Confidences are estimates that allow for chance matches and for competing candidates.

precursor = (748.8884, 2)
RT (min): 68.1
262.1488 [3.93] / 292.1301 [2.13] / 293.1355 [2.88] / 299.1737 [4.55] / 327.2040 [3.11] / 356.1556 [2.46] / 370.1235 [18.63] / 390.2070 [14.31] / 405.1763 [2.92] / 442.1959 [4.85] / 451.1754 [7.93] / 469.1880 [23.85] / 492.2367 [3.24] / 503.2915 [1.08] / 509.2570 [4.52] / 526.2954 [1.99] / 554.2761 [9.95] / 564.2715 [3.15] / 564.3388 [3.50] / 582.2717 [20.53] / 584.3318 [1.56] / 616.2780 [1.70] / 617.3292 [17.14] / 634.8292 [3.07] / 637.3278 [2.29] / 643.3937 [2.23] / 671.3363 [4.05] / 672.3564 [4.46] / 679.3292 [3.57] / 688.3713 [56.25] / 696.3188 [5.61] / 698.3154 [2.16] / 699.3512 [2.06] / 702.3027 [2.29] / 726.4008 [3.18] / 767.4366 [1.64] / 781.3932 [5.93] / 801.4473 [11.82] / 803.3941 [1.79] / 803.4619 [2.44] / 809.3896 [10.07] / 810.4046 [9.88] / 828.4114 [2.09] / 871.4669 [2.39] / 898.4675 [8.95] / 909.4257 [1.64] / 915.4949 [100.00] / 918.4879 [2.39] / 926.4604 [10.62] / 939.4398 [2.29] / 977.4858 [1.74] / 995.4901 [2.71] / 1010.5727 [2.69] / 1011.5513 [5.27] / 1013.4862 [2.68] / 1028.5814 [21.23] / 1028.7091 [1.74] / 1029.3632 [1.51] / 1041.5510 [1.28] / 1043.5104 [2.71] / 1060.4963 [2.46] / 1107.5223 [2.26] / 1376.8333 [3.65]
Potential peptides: {"[Gln->pyro-Glu]-QEEVINIANIQSR": "near certain"}
Molecular formula: C63H105N19O23 | Share of listed intensity explained: 73% | Taxon: Escherichia coli | Precursor neutral mass: 1495.762 Da | Order taken from the database: Q1-E3, S12-R13
Peak labels:
y2+: 262.1488
y3+: 390.2070
y4+: 503.2915
y5+: 617.3292
y6+: 688.3713
y7+: 801.4473
y8+: 915.4949
y9+: 1028.5814
y10++: 564.3388
b3+: 370.1235
b4+: 469.1880
b5+: 582.2717
b6+: 696.3188
b7+: 809.3896
y6-NH3+: 671.3363
y8-NH3+: 898.4675
y9-H2O+: 1010.5727
y9-NH3+: 1011.5513
b4-H2O+: 451.1754
b5-H2O+: 564.2715
a5+: 554.2761

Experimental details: Sample origin: Escherichia coli. For digestion, trypsin was used. The mass spectrometer was timsTOF Pro.